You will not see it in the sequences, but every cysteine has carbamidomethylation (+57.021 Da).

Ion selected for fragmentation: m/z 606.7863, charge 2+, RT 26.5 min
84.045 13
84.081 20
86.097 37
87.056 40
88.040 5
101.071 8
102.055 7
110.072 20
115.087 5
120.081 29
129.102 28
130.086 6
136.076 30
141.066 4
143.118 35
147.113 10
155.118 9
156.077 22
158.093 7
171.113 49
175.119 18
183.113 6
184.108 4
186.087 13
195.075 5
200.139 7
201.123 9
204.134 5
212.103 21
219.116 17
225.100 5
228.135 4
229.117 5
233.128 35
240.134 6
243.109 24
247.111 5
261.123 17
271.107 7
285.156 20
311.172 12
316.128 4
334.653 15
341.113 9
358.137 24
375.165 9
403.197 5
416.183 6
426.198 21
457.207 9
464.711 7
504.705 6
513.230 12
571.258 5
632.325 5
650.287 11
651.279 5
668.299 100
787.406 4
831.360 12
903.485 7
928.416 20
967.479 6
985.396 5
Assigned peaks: 156.077 is y1 +H; 243.109 is y2 +S; 358.137 is y3 +D; 457.207 is y4 +V; 668.299 is y6 +PN; 334.653 is y6^2+; 831.360 is y7 +Y; 416.183 is y7^2+; 928.416 is y8 +P; 464.711 is y8^2+; 171.113 is b2 +VA; 285.156 is b3 +N; 225.100 is y2-H2O; 650.287 is y6-H2O; 651.279 is y6-NH3; 143.118 is a2; 158.093 is int. AN-CO; 184.108 is int. NP-CO; 186.087 is int. AN; 212.103 is int. NP; 233.128 is int. PY-CO; 261.123 is int. PY; 311.172 is int. PNV; 375.165 is int. NPY; 426.198 is int. PNVD; 513.230 is int. PNVDS; 87.056 is immonium N; 88.040 is immonium D; 110.072 is immonium H; 136.076 is immonium Y
Best hit: VANPYPNVDSH
Certainty: firm
Also possible: -
Modified residues: none
Molecular formula: C53H77N15O18
Calculated mass: 1211.5571 Da
Error: +0.8 ppm
Explained intensity: 65%
Cleavages seen: 8 of 10
Protein match: Citrate synthase (PHATRDRAFT_30145, B7G9P5)
Position in protein: 402-412

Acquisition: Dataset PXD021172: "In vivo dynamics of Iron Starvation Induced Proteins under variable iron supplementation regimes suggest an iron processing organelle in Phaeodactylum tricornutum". Organism: Phaeodactylum tricornutum. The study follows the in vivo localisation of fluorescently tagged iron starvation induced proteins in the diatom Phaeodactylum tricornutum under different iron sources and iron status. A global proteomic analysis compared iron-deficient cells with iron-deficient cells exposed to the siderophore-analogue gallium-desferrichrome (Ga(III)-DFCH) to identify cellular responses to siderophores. Experimental condition: material: cells. Digestion of the proteins employed trypsin. Instrument of acquisition: Q Exactive Plus.